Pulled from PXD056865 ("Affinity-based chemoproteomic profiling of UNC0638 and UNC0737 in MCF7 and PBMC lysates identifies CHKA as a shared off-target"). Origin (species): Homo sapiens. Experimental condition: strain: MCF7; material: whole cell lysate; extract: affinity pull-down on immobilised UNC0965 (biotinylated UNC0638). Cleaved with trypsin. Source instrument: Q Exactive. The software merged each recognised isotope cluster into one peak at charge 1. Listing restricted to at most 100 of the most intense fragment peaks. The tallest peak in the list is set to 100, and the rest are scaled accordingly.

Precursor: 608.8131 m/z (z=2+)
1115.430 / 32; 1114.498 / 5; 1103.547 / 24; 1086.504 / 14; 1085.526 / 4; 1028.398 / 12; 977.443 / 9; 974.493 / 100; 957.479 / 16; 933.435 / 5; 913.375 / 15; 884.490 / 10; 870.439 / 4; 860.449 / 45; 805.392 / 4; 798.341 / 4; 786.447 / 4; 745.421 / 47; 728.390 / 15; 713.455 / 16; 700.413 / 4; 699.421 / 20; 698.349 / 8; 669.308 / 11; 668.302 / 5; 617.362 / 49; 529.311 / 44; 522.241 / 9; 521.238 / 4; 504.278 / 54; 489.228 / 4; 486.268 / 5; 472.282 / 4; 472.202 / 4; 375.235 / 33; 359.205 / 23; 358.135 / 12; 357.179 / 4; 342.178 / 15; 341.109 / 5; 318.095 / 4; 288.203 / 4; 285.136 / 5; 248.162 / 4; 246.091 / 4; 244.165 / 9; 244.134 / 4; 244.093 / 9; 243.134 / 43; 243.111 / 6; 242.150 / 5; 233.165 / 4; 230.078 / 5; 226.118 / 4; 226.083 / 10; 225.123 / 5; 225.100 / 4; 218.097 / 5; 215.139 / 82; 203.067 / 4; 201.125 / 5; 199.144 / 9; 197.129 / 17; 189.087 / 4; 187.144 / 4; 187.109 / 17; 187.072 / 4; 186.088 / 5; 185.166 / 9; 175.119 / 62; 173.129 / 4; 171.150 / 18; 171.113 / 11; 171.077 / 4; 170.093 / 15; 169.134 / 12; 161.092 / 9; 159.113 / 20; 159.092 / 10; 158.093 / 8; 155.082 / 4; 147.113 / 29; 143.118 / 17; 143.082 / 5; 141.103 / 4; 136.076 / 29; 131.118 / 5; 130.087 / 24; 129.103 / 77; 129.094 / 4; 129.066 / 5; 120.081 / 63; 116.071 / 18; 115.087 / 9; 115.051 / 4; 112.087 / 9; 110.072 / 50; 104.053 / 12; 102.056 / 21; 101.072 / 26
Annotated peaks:
- 101.072: Imm-Q
- 102.056: Imm-E
- 112.087: Imm-R-NH3
- 158.093: y(1)-NH3
- 175.119: y(1)
- 215.139: a(2)
- 225.123: b(2)-H2O
- 243.134: b(2)
- 288.203: y(2)
- 357.179: b(3)
- 358.135: internal-NDQ
- 375.235: y(3)
- 472.202: b(4)
- 486.268: y(4)-H2O
- 504.278: y(4)
- 617.362: y(5)
- 728.390: y(6)-NH3
- 745.421: y(6)
- 860.449: y(7)
- 974.493: y(8)
- 1085.526: y(9)-H2O
- 1086.504: y(9)-NH3
Top hit: LENDQIESLR [firm]
Modifications: none | Molecular formula: C50H85N15O20 | Theoretical neutral mass: 1215.6095 Da | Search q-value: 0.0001 | From protein: Methionine--tRNA ligase, cytoplasmic (MARS1, P56192) | Protein positions: 805-814 | Protein's organism: Homo sapiens